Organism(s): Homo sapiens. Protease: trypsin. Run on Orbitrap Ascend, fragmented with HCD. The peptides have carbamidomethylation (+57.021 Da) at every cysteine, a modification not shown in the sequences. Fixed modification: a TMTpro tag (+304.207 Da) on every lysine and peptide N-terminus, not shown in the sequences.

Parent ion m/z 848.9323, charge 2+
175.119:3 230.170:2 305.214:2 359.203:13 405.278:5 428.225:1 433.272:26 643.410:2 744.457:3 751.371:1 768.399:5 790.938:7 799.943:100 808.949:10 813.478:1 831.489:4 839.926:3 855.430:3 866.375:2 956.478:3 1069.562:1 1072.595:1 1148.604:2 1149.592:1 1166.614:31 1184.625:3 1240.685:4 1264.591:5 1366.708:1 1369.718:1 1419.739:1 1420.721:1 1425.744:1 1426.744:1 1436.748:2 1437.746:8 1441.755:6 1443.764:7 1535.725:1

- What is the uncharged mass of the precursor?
  With 1.00728 as the proton mass, (m/z − 1.00728) × 2 = 1695.850 Da.

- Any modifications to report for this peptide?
  Yes. On the peptide: phosphorylation on S10.

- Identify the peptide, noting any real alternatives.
  QPLTSPGSVS[+79.9663]PSR - 0.99

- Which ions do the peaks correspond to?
  175.119 [y1] | 305.214 [cleaved tag] | 359.203 [y3] | 405.278 [a1] | 428.225 [y4-H3PO4] | 433.272 [b1] | 643.410 [b3] | 744.457 [b4] | 768.399 [y8-H3PO4] | 799.943 [precursor-H3PO4(2+)] | 813.478 [b5-H2O] | 831.489 [b5] | 839.926 [precursor-H2O(2+)] | 855.430 [y9-H3PO4] | 866.375 [y8] | 956.478 [y10-H3PO4] | 1069.562 [y11-H3PO4] | 1072.595 [b8] | 1166.614 [y12-H3PO4] | 1240.685 [b10-H3PO4] | 1264.591 [y12]

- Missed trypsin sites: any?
  None.

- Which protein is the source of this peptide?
  Dematin (DMTN, Q08495), residues 7 to 19.

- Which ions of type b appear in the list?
  b1, b3, b4, b5 and b8.